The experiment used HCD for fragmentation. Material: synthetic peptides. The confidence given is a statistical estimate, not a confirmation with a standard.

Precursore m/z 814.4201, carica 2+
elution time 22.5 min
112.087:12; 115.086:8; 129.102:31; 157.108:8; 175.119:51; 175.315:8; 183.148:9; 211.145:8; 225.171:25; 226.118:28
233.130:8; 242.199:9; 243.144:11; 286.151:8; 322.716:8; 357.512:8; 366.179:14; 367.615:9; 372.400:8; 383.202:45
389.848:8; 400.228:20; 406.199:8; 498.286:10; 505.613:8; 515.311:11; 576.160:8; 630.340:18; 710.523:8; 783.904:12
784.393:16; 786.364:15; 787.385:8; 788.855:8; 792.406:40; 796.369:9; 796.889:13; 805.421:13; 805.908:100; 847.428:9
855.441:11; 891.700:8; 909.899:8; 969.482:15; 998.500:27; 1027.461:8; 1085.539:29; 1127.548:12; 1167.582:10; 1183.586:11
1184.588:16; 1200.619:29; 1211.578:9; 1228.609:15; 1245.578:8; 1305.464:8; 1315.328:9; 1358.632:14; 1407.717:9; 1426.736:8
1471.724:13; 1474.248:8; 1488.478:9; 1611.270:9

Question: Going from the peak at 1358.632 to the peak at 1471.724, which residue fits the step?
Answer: A difference of 113.092 is observed; it matches leucine or isoleucine (L/I), residue mass 113.084.

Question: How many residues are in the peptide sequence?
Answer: Its length is 14 residues.

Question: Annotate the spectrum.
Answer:
- 175.119: y1+
- 400.228: y3+
- 998.500: y9+
- 1085.539: y10+
- 1358.632: y12+
- 1471.724: y13+
- 630.340: b5+
- 855.441: b7+
- 969.482: b8+
- 1127.548: b10+
- 1228.609: b11+
- 157.108: y1-H2O+
- 286.151: y2-NH3+
- 383.202: y3-NH3+
- 1211.578: b11-NH3+
- 242.199: a2+
- 805.421: precursor-H2O++
- 805.908: precursor-NH3++
- 226.118: internal PQ
- 112.087: imm(R-NH3)

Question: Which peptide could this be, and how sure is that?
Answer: RLC[Carbamidomethyl]LSPQNTGTPQR
Certainty: 0.99

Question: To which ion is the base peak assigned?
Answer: m/z 805.908 is precursor-NH3++: the whole peptide after loss of ammonia.